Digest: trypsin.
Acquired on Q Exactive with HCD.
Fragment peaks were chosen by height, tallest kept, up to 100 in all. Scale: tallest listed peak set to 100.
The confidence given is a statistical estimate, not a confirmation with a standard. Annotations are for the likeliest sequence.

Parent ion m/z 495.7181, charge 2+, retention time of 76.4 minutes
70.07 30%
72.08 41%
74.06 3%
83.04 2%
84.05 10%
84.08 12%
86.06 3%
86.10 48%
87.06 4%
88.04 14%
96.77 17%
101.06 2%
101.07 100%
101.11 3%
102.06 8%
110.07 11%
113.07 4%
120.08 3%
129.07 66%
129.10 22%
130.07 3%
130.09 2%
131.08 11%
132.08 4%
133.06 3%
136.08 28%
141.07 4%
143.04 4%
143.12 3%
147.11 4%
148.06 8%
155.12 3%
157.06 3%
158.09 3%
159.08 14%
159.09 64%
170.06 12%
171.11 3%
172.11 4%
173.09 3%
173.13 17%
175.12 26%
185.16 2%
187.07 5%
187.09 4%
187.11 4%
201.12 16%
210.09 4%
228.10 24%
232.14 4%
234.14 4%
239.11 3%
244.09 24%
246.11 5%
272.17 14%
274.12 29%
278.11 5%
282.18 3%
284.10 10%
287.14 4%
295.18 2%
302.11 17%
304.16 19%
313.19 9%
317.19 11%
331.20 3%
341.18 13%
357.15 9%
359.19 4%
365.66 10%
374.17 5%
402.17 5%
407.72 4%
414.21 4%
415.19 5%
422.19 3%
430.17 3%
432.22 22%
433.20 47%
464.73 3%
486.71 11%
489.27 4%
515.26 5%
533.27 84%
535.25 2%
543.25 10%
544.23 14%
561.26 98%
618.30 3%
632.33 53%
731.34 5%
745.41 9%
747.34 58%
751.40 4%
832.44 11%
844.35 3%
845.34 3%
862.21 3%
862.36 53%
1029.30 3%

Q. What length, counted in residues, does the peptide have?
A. 8 residues in total.

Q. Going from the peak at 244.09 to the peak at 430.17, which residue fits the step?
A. Subtraction gives 186.08, which matches the residue mass of tryptophan (W) (186.08).

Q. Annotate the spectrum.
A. 148.06 y1 | 304.16 y2 | 433.20 y3 | 561.26 y4 | 747.34 y5 | 374.17 y5++ | 862.36 y6 | 129.07 b2 | 244.09 b3 | 430.17 b4 | 422.19 b7++ | 287.14 y2-NH3 | 415.19 y3-H2O | 543.25 y4-H2O | 544.23 y4-NH3 | 365.66 y5-NH3++ | 844.35 y6-H2O | 845.34 y6-NH3 | 101.07 a2 | 402.17 a4 | 486.71 precursor-H2O++ | 159.08 int(AD-CO) | 187.07 int(AD) | 274.12 int(DW-CO) | 302.11 int(DW) | 84.05 Imm-E-H2O | 88.04 Imm-D | 102.06 Imm-E | 159.09 Imm-W

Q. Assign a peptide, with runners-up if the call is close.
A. GADWQERE (very strong)

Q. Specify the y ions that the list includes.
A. y1, y2, y3, y4, y5 and y6.

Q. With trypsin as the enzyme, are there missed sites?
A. 1, after R7.

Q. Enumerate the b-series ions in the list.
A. b2, b3, b4 and b7.